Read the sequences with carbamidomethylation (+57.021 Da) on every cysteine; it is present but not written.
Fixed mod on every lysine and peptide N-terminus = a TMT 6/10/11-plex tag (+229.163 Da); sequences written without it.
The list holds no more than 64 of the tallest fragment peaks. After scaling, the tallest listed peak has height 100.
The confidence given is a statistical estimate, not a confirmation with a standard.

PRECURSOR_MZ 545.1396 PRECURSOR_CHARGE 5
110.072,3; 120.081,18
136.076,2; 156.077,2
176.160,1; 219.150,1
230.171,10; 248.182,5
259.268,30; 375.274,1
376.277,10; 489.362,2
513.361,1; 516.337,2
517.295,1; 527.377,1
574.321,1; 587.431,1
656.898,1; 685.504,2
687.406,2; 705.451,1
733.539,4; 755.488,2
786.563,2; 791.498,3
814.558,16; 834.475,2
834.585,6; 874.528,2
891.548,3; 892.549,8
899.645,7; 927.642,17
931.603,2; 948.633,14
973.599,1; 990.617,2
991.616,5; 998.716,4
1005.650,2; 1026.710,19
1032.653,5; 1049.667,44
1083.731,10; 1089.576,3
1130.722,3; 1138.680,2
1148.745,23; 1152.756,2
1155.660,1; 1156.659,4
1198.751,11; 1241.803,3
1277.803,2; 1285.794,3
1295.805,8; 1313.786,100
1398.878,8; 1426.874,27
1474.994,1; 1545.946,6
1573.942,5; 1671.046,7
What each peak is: y1 +K = 376.277; y2 +K = 733.539; y3 +T = 834.585; y4 +N = 948.633; y5 +T = 1049.667; y6 +V = 1148.745; y7 +F = 1295.805; b1 +K = 587.431; b3 +VQ = 814.558; b4 +L = 927.642; b5 +V = 1026.710; b6 +G = 1083.731; b7 +D = 1198.751; b8 +D = 1313.786; b9 +L = 1426.874; b10 +F = 1573.942; y4-NH3 = 931.603; y5-NH3 = 1032.653; y5-H2O++ = 516.337; y7-H2O = 1277.803; a3 = 786.563; a4 = 899.645; a5 = 998.716; a8 = 1285.794; a9 = 1398.878; a10 = 1545.946; imm F = 120.081; intact tag = 230.171
Peptide: KVQLVGDDLFVTNTKK
How sure: 0.99
Not ruled out: none in contention
PTMs: only the fixed ones
Elemental formula: C113[13C]16H217N25[15N]4O33
Monoisotopic mass: 2720.6612 Da
Backbone bonds with an ion: 14 of 15
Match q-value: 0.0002
From protein: Enolase (eno, P37869)
Location: 308-323
Taxon: Bacillus subtilis
Observed mass: 2720.662 Da
Residues the ladder does not order: V2-Q3

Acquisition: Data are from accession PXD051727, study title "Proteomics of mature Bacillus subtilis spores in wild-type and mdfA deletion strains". Sampled organism(s): Bacillus subtilis PY79. Sample conditions: strain: PY79; material: mature spores; extract: high pH reversed-phase peptide fraction; fraction: 7. Proteolytic enzyme: trypsin. Mass spectrometer: Orbitrap Fusion.